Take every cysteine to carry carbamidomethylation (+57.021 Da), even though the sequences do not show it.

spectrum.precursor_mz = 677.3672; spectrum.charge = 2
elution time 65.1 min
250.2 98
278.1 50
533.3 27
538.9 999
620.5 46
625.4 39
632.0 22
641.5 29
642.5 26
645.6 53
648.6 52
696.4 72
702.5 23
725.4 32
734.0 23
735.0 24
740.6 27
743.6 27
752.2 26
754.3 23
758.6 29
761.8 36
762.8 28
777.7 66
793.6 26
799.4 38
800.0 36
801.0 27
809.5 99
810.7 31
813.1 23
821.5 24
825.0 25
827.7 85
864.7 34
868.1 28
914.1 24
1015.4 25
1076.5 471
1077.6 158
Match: NYPGILYCLLK
Match confidence: high
Not ruled out: none in contention
Modified residues: only the fixed ones
Precursor error: +2.7 ppm
Intensity explained: 68%
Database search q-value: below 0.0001
Organism: Bos taurus
Marked peaks: y4 = 533.3 | y5 = 696.4 | y6 = 809.5 | y9 = 1076.5 | y9^2+ = 538.9 | y10^2+ = 620.5 | b2 = 278.1 | b7 = 821.5 | a2 = 250.2 | y6 iso1 = 810.7 | y9 iso1 = 1077.6

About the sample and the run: Sample source (organism): Bos taurus. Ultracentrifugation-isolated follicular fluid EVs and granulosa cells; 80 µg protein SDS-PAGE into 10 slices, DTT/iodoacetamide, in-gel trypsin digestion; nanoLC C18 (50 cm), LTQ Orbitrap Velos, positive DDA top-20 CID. Enzyme: trypsin. The instrument was LTQ Orbitrap Velos. The fragment scans are low resolution (about ±0.5 m/z).